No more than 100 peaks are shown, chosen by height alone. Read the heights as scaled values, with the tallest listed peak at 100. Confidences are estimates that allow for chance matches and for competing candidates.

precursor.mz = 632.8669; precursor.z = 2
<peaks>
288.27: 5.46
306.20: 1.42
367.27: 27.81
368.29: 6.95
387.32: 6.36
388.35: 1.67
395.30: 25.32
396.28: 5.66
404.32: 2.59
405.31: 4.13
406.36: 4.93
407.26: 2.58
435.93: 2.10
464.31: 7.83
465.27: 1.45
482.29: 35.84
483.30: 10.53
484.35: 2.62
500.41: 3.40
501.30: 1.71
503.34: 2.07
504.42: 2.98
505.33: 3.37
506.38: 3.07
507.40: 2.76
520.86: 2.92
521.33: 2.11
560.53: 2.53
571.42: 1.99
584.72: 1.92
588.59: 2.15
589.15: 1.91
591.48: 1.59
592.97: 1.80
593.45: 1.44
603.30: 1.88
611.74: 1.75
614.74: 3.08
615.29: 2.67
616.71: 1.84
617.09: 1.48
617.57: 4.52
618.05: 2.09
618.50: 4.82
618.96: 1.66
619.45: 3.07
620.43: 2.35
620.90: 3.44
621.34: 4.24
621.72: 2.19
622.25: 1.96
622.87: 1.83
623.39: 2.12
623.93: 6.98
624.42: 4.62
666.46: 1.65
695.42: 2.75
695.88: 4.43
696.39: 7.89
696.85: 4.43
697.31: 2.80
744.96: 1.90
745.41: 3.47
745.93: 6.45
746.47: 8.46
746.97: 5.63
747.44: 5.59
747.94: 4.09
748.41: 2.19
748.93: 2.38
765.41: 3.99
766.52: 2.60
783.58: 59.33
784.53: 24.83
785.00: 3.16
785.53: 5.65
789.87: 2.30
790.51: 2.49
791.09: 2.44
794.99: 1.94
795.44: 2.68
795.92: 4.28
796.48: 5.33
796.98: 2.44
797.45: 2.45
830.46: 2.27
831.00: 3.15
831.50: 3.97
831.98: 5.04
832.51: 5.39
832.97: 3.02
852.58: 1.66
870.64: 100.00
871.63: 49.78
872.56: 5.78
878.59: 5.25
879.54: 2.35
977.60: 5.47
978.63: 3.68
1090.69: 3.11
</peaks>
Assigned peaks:
m/z 288.27: y_2 +LR
m/z 387.32: y_3 +V
m/z 500.41: y_4 +L
m/z 571.42: y_5 +A
m/z 783.58: y_7 +PD
m/z 870.64: y_8 +S
m/z 395.30: b_4
m/z 482.29: b_5 +S
m/z 765.41: b_8 +PDA
m/z 878.59: b_9 +L
m/z 977.60: b_10 +V
m/z 1090.69: b_11 +L
m/z 464.31: b_5-H2O
m/z 367.27: a_4
m/z 388.35: y_3 13C
m/z 396.28: b_4 13C
m/z 483.30: b_5 13C
m/z 784.53: y_7 13C
m/z 871.63: y_8 13C
m/z 879.54: b_9 13C
m/z 978.63: b_10 13C
First choice: [Gln->pyro-Glu]-QLGISPDALVLR
Assignment confidence: very high
Modifications: cyclisation to pyroglutamate on the N-terminus | Formula: C57H97N15O17 | Precursor error: +0.4 ppm | Matched intensity: 61% | Source protein: CTP synthase (pyrG, Q8G5X7) | Precursor neutral mass: 1263.719 Da | Stretches of unproven order: Q1-I4, P6-D7

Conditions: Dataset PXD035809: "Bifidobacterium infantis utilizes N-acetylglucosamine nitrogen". Species in the dataset: Bifidobacterium longum subsp. infantis and Bifidobacterium longum subsp. infantis ATCC 15697 = JCM 1222 = DSM 20088. The study tests whether Bifidobacterium longum subsp. infantis can use the nitrogen in N-acetylglucosamine (NAG), an amino sugar residue of human milk oligosaccharides, as a nitrogen source. The type strain was grown in modified MRS with complex nitrogen, L-cysteine only, or L-cysteine plus NAG, in triplicate. Some cultures carried 15N-labeled NAG or 15N-labeled L-cysteine so that incorporation into the proteome could be tracked and compared. Sample conditions: strain: ATCC 15697 (UMA 272); material: cells; medium: modified MRS with L-cysteine 0.03% and N-acetylglucosamine 2%; treatment: 15N-labeled N-acetylglucosamine; time: mid-exponential phase. Protease used: trypsin. The mass spectrometer used for acquisition was Orbitrap Fusion. Fragment tolerance: 0.5 m/z.